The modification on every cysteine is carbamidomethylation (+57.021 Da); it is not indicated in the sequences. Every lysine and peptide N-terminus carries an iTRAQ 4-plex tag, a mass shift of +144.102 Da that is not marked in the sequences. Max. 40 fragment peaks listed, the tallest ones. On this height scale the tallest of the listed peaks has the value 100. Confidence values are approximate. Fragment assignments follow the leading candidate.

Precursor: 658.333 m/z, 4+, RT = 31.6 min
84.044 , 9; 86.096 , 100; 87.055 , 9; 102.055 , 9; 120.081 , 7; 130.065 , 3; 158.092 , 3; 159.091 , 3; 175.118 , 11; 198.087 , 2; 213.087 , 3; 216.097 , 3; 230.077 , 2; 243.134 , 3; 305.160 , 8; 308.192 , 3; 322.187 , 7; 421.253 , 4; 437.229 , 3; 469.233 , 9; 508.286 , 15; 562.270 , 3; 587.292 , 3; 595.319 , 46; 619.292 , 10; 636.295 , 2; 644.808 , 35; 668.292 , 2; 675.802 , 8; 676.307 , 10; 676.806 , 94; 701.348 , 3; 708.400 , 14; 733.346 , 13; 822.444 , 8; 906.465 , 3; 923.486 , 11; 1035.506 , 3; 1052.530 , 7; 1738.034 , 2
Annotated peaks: 175.118 [y1 +R] | 322.187 [y2 +F] | 421.253 [y3 +V] | 508.286 [y4 +S] | 595.319 [y5 +S] | 708.400 [y6 +L] | 822.444 [y7 +N] | 923.486 [y8 +T] | 1052.530 [y9 +E] | 469.233 [b5^2] | 562.270 [b6^2 +W] | 619.292 [b7^2 +N] | 676.806 [b8^2 +D] | 733.346 [b9^2 +I] | 158.092 [y1-NH3] | 305.160 [y2-NH3] | 906.465 [y8-NH3] | 1035.506 [y9-NH3] | 668.292 [b8-NH3^2] | 198.087 [internal TN-H2O] | 216.097 [internal TN] | 230.077 [internal ND] | 243.134 [internal IE] | 84.044 [Imm-E-H2O] | 86.096 [Imm-L/I] | 87.055 [Imm-N] | 102.055 [Imm-E] | 120.081 [Imm-F] | 159.091 [Imm-W]
Candidates, best first:
#1 M[Oxidation]KDEEWNDIIETNLSSVFR (0.98)
Formula: C109[13C]6H180N28[15N]2O38S
Monoisotopic mass: 2629.2938 Da
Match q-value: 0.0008
Stretches of unproven order: M1-E5

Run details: The sample: organism: Helicobacter pylori. The protease here was trypsin.